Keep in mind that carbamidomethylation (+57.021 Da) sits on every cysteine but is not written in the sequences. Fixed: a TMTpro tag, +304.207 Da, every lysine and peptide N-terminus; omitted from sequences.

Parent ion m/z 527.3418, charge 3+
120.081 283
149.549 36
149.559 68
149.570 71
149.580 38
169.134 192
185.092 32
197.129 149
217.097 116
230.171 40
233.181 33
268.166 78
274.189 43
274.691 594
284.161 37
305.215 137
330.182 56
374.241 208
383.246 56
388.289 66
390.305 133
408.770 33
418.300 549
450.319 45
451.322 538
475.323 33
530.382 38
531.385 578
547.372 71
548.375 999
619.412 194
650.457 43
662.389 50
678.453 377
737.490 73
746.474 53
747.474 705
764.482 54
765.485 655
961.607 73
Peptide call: IIFSPVAPK
Match probability: 0.99
Also possible: none close
Modifications: only the fixed ones | Chemical formula: C64[13C]14H128N12[15N]4O17 | Monoisotopic mass: 1578.9994 Da | Mass error: +2.6 ppm | Taxon: Mus musculus | Neutral mass: 1579.004 Da | Order not fixed by the main ion series: P5-V6
Marked peaks:
120.081,immonium F
169.134,internal PV-CO
185.092,internal SP
197.129,internal PV
268.166,internal PVA
274.691,y2++
284.161,internal SPV
305.215,tag ion
390.305,a1
418.300,b1
451.322,y1
531.385,b2
548.375,y2
619.412,y3
650.457,a3
678.453,b3
737.490,a4
747.474,b4-H2O
765.485,b4
961.607,b6

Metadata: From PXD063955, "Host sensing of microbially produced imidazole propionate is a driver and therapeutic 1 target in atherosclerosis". organism=Mus musculus. Peptides were generated by digestion with trypsin. MS instrument: Orbitrap Fusion | fragmentation: HCD.